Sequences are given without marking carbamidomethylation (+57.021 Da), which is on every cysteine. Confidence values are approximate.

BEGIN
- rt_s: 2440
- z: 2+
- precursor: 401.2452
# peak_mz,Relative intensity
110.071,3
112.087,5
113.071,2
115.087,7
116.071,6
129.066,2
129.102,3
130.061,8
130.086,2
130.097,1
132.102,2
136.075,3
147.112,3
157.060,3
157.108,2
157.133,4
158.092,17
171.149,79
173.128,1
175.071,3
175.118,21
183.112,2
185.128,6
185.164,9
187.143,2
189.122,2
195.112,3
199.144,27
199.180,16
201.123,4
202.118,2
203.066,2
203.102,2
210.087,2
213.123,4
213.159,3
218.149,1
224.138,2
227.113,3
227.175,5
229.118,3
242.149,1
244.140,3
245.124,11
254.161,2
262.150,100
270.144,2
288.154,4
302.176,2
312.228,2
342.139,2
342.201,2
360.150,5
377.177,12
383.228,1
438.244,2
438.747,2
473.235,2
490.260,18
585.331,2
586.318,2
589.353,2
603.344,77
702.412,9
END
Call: VVLLDSR [high]
Mods: none
Formula: C35H64N10O11
Error: +0.3 ppm
Bonds covered: 6 of 6
Protein: Sm protein B (Bma-snr-2, A0A0I9NBF1)
Protein's organism: Brugia malayi
Measured neutral mass: 800.476 Da
Residues whose order the peaks leave open: none
What each peak is: 112.087 = imm R-17, 157.108 = y1-18, 158.092 = y1-17, 171.149 = a2, 175.071 = internal DS-28, 175.118 = y1, 185.164 = internal VL-28, 199.144 = b2, 199.180 = internal LL-28, 201.123 = internal LD-28, 203.066 = internal DS, 213.159 = internal VL, 227.175 = internal LL, 229.118 = internal LD, 244.140 = y2-18, 245.124 = y2-17, 262.150 = y2, 302.176 = y5(2+), 312.228 = b3, 342.201 = internal LLD, 360.150 = y3-17, 377.177 = y3, 473.235 = y4-17, 490.260 = y4, 585.331 = y5-18, 586.318 = y5-17, 603.344 = y5, 702.412 = y6

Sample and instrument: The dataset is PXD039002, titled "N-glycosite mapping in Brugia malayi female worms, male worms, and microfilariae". Source species: Brugia malayi. Recorded for this sample: material: microfilariae; time: microfilariae; treatment: PNGase F deglycosylation in 18O water; extract: total tryptic peptides (no enrichment). Digestion: trypsin. For these measurements the instrument was Q Exactive and fragmentation was done by HCD.